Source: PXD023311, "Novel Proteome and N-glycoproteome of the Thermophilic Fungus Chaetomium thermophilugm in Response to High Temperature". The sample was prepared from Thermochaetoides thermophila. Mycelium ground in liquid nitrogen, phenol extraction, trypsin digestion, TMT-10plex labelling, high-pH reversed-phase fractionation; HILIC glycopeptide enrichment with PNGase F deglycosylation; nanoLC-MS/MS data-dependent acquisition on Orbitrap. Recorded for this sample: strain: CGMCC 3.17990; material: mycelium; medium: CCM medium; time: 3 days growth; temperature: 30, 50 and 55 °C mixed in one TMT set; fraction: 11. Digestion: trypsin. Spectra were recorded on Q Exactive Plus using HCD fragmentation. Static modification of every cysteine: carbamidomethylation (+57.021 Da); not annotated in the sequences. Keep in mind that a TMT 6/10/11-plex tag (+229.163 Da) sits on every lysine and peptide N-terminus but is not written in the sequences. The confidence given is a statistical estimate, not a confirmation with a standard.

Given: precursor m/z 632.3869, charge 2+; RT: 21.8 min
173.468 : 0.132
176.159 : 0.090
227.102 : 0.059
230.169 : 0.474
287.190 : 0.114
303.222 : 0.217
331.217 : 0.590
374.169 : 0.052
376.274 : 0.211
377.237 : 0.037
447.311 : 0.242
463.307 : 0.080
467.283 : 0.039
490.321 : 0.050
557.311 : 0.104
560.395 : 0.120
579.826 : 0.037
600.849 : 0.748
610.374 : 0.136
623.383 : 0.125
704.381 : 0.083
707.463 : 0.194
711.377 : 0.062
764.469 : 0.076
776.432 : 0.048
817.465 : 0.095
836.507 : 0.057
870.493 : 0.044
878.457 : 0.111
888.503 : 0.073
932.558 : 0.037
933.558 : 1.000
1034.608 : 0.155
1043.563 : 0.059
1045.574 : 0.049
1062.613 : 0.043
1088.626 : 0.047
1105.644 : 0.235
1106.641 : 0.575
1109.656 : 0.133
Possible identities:
  TPEFLAK (0.99)
Modified residues: only the fixed ones
Monoisotopic mass: 1262.7640 Da
Mass error: -3.8 ppm
Matched intensity: 55%
Observed mass: 1262.759 Da
Residues the ladder does not order: none
Labelled peaks: int(PE) at 227.102, intact tag at 230.169, a1 at 303.222, b1 at 331.217, int(PEF) at 374.169, y1 at 376.274, y2 at 447.311, y6++ at 467.283, b3 at 557.311, y3 at 560.395, prec-H2O++ at 623.383, b4 at 704.381, y4 at 707.463, b5 at 817.465, y5 at 836.507, b6-H2O at 870.493, b6 at 888.503, y6 at 933.558